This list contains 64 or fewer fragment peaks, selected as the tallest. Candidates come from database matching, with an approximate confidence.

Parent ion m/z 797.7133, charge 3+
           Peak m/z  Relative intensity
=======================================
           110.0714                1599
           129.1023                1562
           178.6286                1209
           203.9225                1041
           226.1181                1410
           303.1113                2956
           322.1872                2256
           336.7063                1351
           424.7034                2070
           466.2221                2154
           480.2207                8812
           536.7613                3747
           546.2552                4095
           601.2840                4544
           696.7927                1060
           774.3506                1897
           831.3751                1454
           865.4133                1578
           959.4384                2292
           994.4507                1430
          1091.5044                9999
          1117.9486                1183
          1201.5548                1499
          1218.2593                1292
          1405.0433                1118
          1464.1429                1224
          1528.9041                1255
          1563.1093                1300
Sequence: HLEHQEGQLEVPEEQM(diox)GQLK
Confidence: 35%
Competing matches: something unlisted, 65%
Observed mass: 2390.118 Da
Peaks accounted for: 110.0714 [immonium H]; 129.1023 [y1-H2O]; 480.2207 [b8^2]; 536.7613 [b9^2]; 546.2552 [y9^2]; 601.2840 [b10^2]; 774.3506 [b6]; 831.3751 [b7]; 865.4133 [y7]; 959.4384 [b8]; 994.4507 [y8]; 1091.5044 [y9]; 1201.5548 [b10]

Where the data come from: Source organism: Homo sapiens. Sample conditions: material: buccal epithelial cells; clinical group: schizophrenia. Digestion was done with trypsin. Data were collected with HCD fragmentation on Q Exactive HF-X.